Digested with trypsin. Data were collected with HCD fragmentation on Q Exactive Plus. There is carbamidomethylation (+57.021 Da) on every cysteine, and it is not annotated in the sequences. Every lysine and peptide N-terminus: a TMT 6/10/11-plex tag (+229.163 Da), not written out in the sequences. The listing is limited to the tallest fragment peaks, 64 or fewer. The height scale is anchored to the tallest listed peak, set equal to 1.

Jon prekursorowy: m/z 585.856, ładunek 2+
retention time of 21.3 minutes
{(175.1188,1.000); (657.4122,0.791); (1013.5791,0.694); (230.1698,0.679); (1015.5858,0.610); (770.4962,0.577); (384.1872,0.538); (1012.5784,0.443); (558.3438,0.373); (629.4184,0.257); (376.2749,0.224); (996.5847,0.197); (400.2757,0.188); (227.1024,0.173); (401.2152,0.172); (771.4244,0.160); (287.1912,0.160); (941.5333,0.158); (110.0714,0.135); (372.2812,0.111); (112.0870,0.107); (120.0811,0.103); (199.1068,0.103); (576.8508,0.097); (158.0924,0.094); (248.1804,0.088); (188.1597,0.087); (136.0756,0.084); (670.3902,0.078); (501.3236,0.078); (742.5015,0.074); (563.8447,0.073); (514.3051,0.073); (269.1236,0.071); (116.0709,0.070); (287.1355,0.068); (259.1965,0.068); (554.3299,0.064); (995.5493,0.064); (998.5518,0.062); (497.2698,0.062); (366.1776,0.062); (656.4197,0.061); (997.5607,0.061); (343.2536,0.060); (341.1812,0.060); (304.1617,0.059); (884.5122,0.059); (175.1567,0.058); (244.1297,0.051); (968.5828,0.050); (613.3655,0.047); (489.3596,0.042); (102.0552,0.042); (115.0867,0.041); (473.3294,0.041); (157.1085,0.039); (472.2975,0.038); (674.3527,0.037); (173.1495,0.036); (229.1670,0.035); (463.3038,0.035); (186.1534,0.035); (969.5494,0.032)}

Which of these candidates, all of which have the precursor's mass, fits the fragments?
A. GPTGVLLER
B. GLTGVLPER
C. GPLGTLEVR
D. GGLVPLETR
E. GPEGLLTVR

B. The counts of b and y ions that match are 5 for A, 13 for B, 4 for C, 4 for D and 4 for E.

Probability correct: 0.99
Fragment assignments:
175.1188  y1
304.1617  y2
401.2152  y3
613.3655  y5
670.3902  y6
884.5122  y8
287.1912  b1
400.2757  b2
501.3236  b3
558.3438  b4
657.4122  b5
770.4962  b6
996.5847  b8
157.1085  y1-H2O
158.0924  y1-NH3
287.1355  y2-NH3
384.1872  y3-NH3
497.2698  y4-NH3
259.1965  a1
372.2812  a2
473.3294  a3
629.4184  a5
742.5015  a6
576.8508  parent-H2O²⁺
199.1068  internal PE-CO
227.1024  internal PE
102.0552  Imm-E
112.0870  Imm-R-NH3
230.1698  cleaved tag